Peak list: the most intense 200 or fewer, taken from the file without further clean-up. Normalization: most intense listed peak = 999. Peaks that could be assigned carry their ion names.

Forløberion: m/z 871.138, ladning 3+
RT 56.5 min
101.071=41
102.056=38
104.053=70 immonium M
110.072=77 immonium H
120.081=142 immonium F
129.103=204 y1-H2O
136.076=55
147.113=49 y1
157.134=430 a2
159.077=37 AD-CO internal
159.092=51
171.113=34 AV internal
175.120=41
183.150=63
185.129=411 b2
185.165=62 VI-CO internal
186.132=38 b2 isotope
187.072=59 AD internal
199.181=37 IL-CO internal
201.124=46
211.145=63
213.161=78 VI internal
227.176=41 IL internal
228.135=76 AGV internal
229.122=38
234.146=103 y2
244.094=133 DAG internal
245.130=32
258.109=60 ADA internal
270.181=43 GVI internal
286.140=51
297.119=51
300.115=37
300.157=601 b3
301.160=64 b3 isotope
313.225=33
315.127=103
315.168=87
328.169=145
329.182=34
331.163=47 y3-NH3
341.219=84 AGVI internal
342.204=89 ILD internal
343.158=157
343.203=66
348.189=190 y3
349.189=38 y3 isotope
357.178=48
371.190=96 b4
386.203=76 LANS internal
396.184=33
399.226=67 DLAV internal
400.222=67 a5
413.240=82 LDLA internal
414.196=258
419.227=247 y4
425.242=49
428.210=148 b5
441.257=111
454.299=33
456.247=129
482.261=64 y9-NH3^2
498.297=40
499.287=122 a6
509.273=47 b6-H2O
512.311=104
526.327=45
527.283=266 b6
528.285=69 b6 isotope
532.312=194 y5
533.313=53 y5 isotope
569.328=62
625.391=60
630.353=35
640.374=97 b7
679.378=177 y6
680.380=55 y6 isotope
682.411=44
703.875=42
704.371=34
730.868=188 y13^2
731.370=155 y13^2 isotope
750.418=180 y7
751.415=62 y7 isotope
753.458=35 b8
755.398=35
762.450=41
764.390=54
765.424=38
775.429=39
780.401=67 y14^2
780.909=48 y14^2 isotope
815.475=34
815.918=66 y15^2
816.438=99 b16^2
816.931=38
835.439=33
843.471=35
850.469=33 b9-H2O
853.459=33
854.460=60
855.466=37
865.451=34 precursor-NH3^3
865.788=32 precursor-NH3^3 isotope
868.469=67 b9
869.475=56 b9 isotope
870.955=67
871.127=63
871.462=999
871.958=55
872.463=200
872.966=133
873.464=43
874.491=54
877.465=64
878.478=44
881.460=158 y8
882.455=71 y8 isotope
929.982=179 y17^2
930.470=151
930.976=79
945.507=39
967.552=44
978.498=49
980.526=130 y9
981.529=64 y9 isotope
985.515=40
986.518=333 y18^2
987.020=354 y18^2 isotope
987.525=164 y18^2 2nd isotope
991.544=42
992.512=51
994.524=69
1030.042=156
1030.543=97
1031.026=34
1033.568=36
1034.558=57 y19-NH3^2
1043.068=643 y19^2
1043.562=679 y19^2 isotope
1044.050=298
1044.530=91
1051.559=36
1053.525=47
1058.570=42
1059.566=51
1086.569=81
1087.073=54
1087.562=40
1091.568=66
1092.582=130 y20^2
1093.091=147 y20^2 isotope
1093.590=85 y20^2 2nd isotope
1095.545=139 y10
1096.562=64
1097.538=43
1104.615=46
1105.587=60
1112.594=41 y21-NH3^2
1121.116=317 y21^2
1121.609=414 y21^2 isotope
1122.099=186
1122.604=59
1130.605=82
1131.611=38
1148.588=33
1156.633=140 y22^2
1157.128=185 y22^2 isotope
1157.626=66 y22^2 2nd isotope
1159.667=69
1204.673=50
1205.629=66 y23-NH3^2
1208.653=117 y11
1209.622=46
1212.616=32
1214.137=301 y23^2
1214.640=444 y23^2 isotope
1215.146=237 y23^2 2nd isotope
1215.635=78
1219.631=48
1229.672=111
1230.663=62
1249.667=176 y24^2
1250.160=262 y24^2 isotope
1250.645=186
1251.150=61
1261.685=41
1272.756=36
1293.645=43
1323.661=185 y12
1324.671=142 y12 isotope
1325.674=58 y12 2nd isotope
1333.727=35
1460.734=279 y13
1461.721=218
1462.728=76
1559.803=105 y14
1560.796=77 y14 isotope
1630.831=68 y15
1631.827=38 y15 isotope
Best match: IADAGVILDLAVHDIDVMAFLANSK (prob. 99%)
Mods: none
Theoretical neutral mass: 2610.3727 Da
Share of listed intensity explained: 62%
Cleavages seen: 24 of 24
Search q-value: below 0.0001
Measured neutral mass: 2610.392 Da

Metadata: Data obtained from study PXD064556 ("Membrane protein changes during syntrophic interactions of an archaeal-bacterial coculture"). Species listed for the study: Nitratidesulfovibrio vulgaris str. Hildenborough and Methanococcus maripaludis S2. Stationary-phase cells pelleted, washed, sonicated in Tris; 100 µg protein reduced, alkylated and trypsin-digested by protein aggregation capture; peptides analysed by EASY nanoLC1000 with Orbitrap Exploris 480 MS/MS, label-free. The sample: material: whole cells; medium: CCMA medium, anaerobic, 37 °C; time: stationary phase. The enzyme used for digestion was trypsin. Instrument: Orbitrap Exploris 480, HCD.